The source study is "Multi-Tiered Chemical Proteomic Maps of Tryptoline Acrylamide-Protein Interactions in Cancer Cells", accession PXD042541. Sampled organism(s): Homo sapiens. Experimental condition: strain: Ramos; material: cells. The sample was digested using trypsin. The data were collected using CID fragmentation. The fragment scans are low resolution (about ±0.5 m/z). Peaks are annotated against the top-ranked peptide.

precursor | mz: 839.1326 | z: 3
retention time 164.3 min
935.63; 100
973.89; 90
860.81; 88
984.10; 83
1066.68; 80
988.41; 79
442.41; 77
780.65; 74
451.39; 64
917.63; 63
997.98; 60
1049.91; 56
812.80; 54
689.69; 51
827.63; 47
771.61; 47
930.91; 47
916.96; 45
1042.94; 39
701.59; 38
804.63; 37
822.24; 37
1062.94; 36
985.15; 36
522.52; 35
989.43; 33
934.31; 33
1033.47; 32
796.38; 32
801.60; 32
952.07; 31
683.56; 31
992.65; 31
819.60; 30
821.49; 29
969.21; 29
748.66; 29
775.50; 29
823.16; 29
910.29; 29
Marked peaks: 442.41 y4, 683.56 y6, 689.69 b10++, 701.59 b4, 796.38 y7 or b12++, 860.81 b13++, 916.96 b14++, 973.89 b15++
Best hit: (tmtpro)-AVLIDM(ox)EEGVVNEILQGPLR
Probability correct: 0.60
Also possible: other (0.40)